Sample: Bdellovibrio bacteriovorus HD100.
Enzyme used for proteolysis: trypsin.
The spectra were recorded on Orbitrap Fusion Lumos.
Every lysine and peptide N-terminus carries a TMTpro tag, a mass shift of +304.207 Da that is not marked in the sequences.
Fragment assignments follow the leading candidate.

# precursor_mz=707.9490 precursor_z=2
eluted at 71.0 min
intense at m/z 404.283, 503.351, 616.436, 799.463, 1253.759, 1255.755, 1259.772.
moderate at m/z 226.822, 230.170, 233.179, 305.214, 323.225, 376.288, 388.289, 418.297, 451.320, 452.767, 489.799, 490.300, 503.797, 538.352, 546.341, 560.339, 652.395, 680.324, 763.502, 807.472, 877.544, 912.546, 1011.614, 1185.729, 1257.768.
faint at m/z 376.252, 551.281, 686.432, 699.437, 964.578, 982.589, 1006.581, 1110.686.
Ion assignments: y(1) +K (451.320), y(2) +S (538.352), y(3) +N (652.395), y(4) +F (799.463), y(5) +L (912.546), y(6) +V (1011.614), b(1) +V (404.283), b(2) +V (503.351), b(3) +L (616.436), b(4) +F (763.502), b(5) +N (877.544), b(6) +S (964.578), a(1) (376.288), parent-NH3++ (699.437), cleaved tag (305.214)
Candidate: VVLFNSK - almost certain
Modified residues: only the fixed ones
Chemical formula: C54[13C]14H113N11[15N]4O16
Mass error: -0.4 ppm
Backbone bonds with an ion: 6 of 6
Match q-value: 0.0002
Source protein: Hemolysin (yugS, Q6MQ43)
Residues: 43-49
Order not fixed by the main ion series: none